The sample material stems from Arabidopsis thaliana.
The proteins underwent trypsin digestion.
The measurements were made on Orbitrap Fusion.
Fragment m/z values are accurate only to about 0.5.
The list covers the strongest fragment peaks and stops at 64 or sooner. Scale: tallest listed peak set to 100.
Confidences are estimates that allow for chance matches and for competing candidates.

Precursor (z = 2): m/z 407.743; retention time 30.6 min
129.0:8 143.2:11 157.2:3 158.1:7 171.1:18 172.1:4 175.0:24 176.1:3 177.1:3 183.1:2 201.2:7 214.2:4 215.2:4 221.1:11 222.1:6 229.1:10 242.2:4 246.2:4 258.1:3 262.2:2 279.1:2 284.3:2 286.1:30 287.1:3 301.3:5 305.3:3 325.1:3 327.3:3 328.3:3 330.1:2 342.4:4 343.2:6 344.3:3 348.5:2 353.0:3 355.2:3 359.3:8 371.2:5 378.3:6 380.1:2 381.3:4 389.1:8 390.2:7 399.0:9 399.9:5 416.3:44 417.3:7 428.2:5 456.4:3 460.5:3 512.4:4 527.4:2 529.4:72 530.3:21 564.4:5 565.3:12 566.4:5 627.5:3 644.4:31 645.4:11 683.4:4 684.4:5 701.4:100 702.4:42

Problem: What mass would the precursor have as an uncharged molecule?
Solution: 813.471 Da, the result of (m/z minus 1.00728) times 2.

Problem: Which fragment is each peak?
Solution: 175.0 is y1 +R; 246.2 is y2 +A; 359.3 is y3 +L; 416.3 is y4 +G; 529.4 is y5 +L; 644.4 is y6 +D; 701.4 is y7 +G; 171.1 is b2 +IG; 286.1 is b3 +D; 456.4 is b5 +LG; 157.2 is y1-18; 158.1 is y1-17; 229.1 is y2-17; 683.4 is y7-18; 684.4 is y7-17; 143.2 is a2; 258.1 is a3; 417.3 is y4 isotope; 530.3 is y5 isotope; 645.4 is y6 isotope; 702.4 is y7 isotope

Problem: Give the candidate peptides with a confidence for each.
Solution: IGDLGLAR
Probability: 0.99